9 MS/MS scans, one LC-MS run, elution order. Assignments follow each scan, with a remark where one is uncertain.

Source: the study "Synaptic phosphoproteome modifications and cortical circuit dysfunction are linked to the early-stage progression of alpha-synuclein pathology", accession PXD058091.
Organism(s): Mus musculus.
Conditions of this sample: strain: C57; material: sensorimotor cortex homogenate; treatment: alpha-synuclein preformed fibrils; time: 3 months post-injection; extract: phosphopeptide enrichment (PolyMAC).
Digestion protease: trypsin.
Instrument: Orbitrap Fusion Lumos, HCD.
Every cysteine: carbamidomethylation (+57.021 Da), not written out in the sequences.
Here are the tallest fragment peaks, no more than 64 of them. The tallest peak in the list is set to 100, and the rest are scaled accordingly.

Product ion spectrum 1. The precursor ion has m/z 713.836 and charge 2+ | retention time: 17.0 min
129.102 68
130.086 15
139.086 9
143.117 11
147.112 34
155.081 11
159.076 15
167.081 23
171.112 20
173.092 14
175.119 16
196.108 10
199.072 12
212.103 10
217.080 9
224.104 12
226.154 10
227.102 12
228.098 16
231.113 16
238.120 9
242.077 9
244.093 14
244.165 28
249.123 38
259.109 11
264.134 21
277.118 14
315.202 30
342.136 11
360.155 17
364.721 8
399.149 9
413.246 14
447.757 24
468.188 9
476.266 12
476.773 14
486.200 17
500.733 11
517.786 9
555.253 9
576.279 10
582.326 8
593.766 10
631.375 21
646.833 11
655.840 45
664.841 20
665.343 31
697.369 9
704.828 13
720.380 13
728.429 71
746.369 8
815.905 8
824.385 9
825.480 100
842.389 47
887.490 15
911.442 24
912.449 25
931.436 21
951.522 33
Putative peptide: EFTGS(ph)PPPSATKK, probability 0.99
Annotated peaks:
129.10,y1-H2O+
130.09,y1-NH3+
147.11,y1+
249.12,a2+
259.11,b2-H2O+
277.12,b2+
360.16,b3-H2O+
364.72,y7++
413.25,y8++
447.76,y9-H3PO4++
476.27,y10-H3PO4++
582.33,internal PPSATK
631.38,y6+
664.84,parent-H3PO4++
665.34,parent-H3PO4++ 13C
704.83,parent-H2O++
728.43,y7+
825.48,y8+
951.52,y10-H3PO4+

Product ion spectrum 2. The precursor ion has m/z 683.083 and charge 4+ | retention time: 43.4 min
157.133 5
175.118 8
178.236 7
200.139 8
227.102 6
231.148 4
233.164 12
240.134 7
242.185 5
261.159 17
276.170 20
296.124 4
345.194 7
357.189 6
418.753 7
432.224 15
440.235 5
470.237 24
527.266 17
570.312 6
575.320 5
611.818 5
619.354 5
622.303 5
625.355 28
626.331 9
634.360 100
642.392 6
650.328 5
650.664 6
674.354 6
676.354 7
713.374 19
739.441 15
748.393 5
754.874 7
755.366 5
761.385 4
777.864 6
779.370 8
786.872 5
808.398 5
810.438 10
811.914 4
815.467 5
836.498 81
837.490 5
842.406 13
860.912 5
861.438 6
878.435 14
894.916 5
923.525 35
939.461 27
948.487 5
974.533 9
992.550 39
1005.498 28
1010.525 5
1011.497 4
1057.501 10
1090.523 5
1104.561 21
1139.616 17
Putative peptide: LKQSASFGS(ph)PVHSEALAPESVSHQR, probability 0.50; alternatively LKQS(ph)ASFGSPVHSEALAPESVSHQR, probability 0.15; alternatively LKQSASFGSPVHS(ph)EALAPESVSHQR, probability 0.10; alternatively LKQSAS(ph)FGSPVHSEALAPESVSHQR, probability 0.10
The peaks do not settle the modification site.
Annotated peaks for the leading candidate:
175.12,y1+
242.19,b2+
357.19,y6++
440.24,y3+
470.24,y8++
527.27,y4+
626.33,y5+
713.37,y6+
754.87,b15-H3PO4++
842.41,y7+
939.46,y8+

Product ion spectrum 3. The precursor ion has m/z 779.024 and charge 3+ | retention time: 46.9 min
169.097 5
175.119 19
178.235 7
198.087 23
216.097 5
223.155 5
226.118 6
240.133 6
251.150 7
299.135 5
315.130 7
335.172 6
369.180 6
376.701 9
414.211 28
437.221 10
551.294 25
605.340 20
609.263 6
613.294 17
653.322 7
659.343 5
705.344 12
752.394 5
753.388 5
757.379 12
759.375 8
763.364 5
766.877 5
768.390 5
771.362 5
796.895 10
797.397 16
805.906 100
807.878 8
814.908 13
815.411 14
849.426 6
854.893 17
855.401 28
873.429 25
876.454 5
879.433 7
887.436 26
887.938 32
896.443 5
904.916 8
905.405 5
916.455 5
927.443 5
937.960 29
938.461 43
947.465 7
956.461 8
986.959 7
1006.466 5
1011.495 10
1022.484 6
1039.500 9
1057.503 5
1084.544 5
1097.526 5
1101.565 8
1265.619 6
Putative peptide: GSAFTYPSQQS(ph)PRNEPYVAR, probability 0.80; alternatively GSAFTYPS(ph)QQSPRNEPYVAR, probability 0.10
The peaks do not settle the modification site.
Annotated peaks for the leading candidate:
175.12,y1+
198.09,b3-H2O+
216.10,b3+
551.29,y9++
605.34,y5+
609.26,b6-H2O+
757.38,y13-H3PO4++
805.91,y14-H3PO4++
854.89,y14++
855.40,y14++ 13C
887.44,y15-H3PO4++
887.94,y15-H3PO4++ 13C
937.96,y16-H3PO4++
938.46,y16-H3PO4++ 13C
1011.50,y17-H3PO4++
1084.54,y9-NH3+

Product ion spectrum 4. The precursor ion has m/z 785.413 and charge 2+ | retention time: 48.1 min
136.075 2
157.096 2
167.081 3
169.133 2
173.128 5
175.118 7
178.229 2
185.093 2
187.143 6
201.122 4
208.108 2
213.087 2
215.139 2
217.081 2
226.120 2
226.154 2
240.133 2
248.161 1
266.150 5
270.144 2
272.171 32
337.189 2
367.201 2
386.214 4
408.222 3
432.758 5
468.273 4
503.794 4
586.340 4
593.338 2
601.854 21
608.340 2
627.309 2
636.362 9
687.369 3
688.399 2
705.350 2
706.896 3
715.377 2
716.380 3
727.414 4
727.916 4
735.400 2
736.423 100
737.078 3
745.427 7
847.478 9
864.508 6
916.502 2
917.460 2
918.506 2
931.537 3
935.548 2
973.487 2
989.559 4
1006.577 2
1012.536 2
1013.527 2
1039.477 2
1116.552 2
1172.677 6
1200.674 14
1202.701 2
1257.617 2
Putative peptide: SLS(ph)PVAAPPLREPR, probability 0.99
Annotated peaks:
173.13,a2+
175.12,y1+
201.12,b2+
240.13,internal AAP
266.15,internal APP
270.14,b3-H3PO4+
272.17,y2+
337.19,internal AAPP
367.20,b4-H3PO4+
432.76,y7++
468.27,y8++
503.79,y9++
593.34,y11-NH3++
601.85,y11++
608.34,b7-H3PO4+
636.36,y12-H3PO4++
736.42,parent-H3PO4++
847.48,y7-NH3+
864.51,y7+
918.51,y8-NH3+
935.55,y8+
989.56,y9-NH3+
1006.58,y9+
1013.53,b10+
1200.67,b12-H3PO4+
1202.70,y11+

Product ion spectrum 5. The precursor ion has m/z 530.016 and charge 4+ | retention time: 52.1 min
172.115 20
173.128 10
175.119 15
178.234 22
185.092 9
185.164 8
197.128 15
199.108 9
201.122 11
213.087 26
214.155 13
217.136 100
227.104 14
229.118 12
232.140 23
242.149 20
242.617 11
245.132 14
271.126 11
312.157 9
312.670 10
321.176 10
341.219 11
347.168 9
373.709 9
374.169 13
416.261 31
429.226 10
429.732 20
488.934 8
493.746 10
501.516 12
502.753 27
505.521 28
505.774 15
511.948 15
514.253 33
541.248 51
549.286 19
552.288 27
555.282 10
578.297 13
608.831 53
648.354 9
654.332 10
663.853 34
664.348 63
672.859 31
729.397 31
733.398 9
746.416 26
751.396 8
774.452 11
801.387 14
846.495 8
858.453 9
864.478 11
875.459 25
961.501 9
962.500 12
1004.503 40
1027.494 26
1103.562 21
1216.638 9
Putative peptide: KLDES(ph)PVLKPEFIGHDGR, probability 0.99
Annotated peaks:
175.12,y1+
232.14,y2+
242.62,y4++
271.13,y5++
347.17,y3+
374.17,internal PEF
488.93,y13+++
505.52,parent-H3PO4++++
505.77,parent-H3PO4++++ 13C
514.25,y9++
541.25,y5+
555.28,b5-H3PO4+
578.30,y10++
654.33,y6+
751.40,b7-H3PO4+
864.48,b8-H3PO4+
1027.49,y9+
Likely co-fragmented peptide: MLQLVEESKDAGIR (3+, m/z 530.28): b2+ 245.13, y4+ 416.26, y7+ 746.42, y8+ 875.46, y9+ 1004.50, y10+ 1103.56

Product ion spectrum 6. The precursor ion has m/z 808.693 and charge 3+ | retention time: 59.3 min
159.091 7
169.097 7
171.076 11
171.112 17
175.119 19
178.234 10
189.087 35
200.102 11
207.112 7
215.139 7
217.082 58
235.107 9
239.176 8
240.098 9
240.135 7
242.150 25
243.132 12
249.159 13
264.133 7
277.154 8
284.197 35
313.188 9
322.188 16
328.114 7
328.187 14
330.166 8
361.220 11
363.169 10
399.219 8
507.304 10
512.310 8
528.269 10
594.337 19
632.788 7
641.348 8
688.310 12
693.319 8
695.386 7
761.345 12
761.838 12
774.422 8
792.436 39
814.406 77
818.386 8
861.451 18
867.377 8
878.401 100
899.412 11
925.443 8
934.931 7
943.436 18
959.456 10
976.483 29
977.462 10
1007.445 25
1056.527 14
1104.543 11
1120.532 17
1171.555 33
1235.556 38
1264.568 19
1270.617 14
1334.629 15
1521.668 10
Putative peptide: SELQAYIEQCQDS(ph)PTSGKFR, probability 0.99
Annotated peaks:
175.12,y1+
189.09,a2+
217.08,b2+
313.19,internal LQA
322.19,y2+
330.17,b3+
363.17,internal QAY
507.30,y4+
594.34,y5+
632.79,y11-H3PO4++
695.39,y6+
761.35,y13-H3PO4++
774.42,y7-H2O+
792.44,y7+
861.45,y8-H3PO4+
899.41,y15-H3PO4++
934.93,y16-H3PO4++
976.48,y9-H3PO4+
1104.54,y10-H3PO4+
1264.57,y11-H3PO4+
1521.67,y13-H3PO4+
Likely co-fragmented peptide: AVLVDLEPGTM(ox)DSVR (2+, m/z 809.41): b2+ 171.11, b3+ 284.20, y3+ 361.22, y8+ 878.40, y9+ 1007.45, y10+ 1120.53, y11+ 1235.56, y12+ 1334.63

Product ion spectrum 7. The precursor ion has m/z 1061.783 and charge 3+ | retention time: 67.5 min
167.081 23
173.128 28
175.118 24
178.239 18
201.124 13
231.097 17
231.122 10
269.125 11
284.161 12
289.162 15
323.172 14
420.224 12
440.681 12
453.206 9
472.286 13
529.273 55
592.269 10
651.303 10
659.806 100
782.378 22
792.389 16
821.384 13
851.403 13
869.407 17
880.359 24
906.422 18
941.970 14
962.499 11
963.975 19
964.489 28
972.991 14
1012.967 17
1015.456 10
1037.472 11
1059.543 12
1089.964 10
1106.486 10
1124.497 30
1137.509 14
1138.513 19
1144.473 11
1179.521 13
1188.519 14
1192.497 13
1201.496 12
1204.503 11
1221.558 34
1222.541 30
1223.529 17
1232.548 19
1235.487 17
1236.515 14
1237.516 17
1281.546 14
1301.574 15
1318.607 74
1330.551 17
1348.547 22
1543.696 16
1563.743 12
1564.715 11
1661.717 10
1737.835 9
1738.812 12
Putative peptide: SLTEMSSDFGHSS(ph)PPPQPPSMNSLSSENR, probability 0.50; alternatively SLTEMSSDFGHS(ph)SPPPQPPSMNSLSSENR, probability 0.10; alternatively SLTEMS(ph)SDFGHSSPPPQPPSMNSLSSENR, probability 0.10; alternatively SLT(ph)EMSSDFGHSSPPPQPPSMNSLSSENR, probability 0.10; alternatively something else, probability 0.20
The peaks do not settle the modification site.
Annotated peaks for the leading candidate:
173.13,a2+
175.12,y1+
201.12,b2+
231.10,internal TE
284.16,b3-H2O+
289.16,y2+
323.17,internal PPQ
420.22,internal PPPQ
592.27,y5+
651.30,y12-NH3++
659.81,y12++
792.39,y7+
869.41,y16++
906.42,y8+
1037.47,y9+
1106.49,y10-H2O+
1124.50,y10+
1192.50,b11+
1221.56,y11+
1301.57,y12-NH3+
1318.61,y12+
1348.55,b13-H3PO4+
1543.70,y14+
1737.84,y16+

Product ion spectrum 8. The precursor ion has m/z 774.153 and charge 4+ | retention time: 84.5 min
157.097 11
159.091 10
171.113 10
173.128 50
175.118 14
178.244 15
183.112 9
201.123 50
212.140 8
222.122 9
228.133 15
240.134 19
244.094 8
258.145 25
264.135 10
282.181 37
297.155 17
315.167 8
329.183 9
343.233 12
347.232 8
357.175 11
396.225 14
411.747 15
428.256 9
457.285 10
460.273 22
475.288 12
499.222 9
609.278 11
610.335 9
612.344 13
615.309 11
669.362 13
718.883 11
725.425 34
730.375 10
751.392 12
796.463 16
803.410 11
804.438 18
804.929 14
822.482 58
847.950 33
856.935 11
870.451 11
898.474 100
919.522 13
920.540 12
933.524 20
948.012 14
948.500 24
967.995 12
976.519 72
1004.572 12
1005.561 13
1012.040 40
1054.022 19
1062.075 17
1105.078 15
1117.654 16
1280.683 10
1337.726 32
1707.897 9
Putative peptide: LSGINEIPRPFS(ph)PPVTSNTSPPPTAPLAR, probability 0.65; alternatively LSGINEIPRPFSPPVTSNTS(ph)PPPTAPLAR, probability 0.10; alternatively LSGINEIPRPFSPPVTS(ph)NTSPPPTAPLAR, probability 0.05; alternatively something else, probability 0.20
The peaks do not settle the modification site.
Annotated peaks for the leading candidate:
173.13,a2+
175.12,y1+
183.11,b2-H2O+
201.12,b2+
240.13,b3-H2O+
258.15,b3+
282.18,internal APL
357.18,internal INE
411.75,y8++
460.27,y9++
725.43,y7+
822.48,y8+
870.45,y24+++
919.52,y9+
Likely co-fragmented peptide: ISVAGVTSGNVGYLAHAIHQVTK (3+, m/z 774.76): y4+ 475.29, y5+ 612.34, y7+ 796.46, y8+ 933.52, y10+ 1117.65, y12+ 1337.73

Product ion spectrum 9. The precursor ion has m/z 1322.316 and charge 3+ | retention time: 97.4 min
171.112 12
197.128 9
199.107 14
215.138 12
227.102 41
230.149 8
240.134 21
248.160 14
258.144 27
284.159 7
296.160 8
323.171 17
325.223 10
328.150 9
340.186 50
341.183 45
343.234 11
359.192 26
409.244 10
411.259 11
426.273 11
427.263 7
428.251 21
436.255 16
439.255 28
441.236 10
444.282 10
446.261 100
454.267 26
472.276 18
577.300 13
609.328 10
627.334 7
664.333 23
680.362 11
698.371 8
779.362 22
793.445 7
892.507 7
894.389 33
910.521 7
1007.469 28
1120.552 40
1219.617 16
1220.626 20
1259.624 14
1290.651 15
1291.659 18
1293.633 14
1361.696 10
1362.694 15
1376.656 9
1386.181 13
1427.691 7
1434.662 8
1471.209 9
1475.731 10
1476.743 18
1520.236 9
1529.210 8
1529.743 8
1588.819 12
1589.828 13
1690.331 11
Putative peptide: LGSLTPEIVSTPSS(ph)PEEEDKSILNAAVLIDDSMPTTK, probability 0.40; alternatively LGSLTPEIVST(ph)PSSPEEEDKSILNAAVLIDDSMPTTK, probability 0.25; alternatively LGSLTPEIVSTPS(ph)SPEEEDKSILNAAVLIDDSMPTTK, probability 0.15; alternatively LGSLTPEIVSTPSSPEEEDKS(ph)ILNAAVLIDDSMPTTK, probability 0.10
The peaks do not settle the modification site.
Annotated peaks for the leading candidate:
171.11,b2+
197.13,internal LT-H2O
199.11,internal TP
215.14,internal LT
227.10,internal PE
230.15,a3+
240.13,b3-H2O+
248.16,y2+
258.14,b3+
328.15,internal TPE
340.19,internal PEI
359.19,internal GSLT
428.25,y4-H2O+
439.26,internal PEIV
441.24,internal LTPE
444.28,a5+
446.26,y4+
454.27,b5-H2O+
472.28,b5+
577.30,y5+
627.33,internal PEIVST
664.33,y6+
680.36,b7-H2O+
698.37,b7+
779.36,y7+
793.45,b8-H2O+
892.51,b9-H2O+
894.39,y8+
910.52,b9+
1007.47,y9+
1120.55,y10+
1219.62,y11+
1220.63,y11+ 13C
1290.65,y12+
1291.66,y12+ 13C
1361.70,y13+
1362.69,y13+ 13C
1471.21,b28-NH3++
1475.73,y14+
1476.74,y14+ 13C
1588.82,y15+
1589.83,y15+ 13C